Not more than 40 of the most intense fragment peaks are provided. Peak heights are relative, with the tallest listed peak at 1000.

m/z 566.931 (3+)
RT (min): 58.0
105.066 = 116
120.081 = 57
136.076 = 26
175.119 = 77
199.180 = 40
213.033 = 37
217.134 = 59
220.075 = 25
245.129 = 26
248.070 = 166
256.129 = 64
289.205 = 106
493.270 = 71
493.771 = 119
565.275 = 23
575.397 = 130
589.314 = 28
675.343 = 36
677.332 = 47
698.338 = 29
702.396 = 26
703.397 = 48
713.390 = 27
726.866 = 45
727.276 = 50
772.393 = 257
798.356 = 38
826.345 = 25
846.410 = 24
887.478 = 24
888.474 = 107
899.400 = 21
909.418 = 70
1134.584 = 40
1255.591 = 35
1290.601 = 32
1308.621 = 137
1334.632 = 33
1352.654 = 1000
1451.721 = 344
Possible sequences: not identified
Neutral mass: 1697.771 Da

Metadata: The sample was prepared from Drosophila melanogaster. Experimental condition: strain: w1118; material: sperm from seminal vesicles; time: 7 days old; medium: cornmeal medium. The protein sample was treated with trypsin for digestion. Instrument of acquisition: Q Exactive.